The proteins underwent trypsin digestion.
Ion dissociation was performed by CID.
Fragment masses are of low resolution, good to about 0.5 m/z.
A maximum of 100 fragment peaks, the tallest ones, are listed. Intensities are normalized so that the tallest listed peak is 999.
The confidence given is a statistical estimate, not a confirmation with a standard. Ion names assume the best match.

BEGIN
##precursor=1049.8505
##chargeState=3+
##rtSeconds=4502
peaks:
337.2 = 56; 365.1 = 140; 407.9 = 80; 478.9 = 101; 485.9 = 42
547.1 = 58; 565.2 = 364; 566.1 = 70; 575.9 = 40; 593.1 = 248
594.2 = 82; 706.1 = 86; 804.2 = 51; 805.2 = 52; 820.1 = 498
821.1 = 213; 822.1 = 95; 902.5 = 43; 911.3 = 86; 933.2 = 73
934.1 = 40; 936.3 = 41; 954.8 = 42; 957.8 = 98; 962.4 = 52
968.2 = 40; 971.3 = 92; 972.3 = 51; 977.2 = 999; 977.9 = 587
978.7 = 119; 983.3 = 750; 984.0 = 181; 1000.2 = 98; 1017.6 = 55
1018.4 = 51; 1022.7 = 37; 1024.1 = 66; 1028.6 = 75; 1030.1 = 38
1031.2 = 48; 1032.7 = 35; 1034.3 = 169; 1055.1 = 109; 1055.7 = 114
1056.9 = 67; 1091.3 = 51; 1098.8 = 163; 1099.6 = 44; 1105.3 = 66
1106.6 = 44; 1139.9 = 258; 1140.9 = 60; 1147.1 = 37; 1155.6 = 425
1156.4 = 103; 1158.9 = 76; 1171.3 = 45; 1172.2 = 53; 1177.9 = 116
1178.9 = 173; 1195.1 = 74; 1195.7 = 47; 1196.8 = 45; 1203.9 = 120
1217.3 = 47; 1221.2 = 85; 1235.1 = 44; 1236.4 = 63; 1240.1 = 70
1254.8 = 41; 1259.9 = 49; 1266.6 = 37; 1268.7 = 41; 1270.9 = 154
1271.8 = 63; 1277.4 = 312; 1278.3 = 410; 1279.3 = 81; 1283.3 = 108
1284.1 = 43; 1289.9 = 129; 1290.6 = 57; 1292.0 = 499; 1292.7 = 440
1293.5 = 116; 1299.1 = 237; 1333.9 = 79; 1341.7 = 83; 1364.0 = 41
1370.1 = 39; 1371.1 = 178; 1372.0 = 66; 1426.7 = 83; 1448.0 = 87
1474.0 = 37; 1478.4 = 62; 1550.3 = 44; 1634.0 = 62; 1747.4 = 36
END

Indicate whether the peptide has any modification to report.
Yes, it carries oxidation on M10 and oxidation on M28.

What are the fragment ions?
407.9 y3 +M[Oxidation]NK; 478.9 y4 +A; 593.1 y5 +N; 706.1 y6 +L; 820.1 y7 +N; 933.2 y8 +L; 1034.3 y9 +T; 1105.3 y10 +A; 911.3 y17^2; 954.8 y18^2 +S; 1292.0 y24^2; 1341.7 y25^2 +V; 1474.0 y28^2 +PPA; 565.2 b6; 957.8 b19^2; 1278.3 b25^2; 1371.1 b27^2 +NA; 547.1 b6-18; 1098.8 b22-18^2; 1155.6 b23-18^2; 566.1 b6 M+1; 594.2 y5 M+1; 821.1 y7 M+1; 934.1 y8 M+1

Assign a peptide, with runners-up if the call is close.
TVPPAVPGIM[Oxidation]FLSGGQSEEEATLNLNAM[Oxidation]NK (0.99)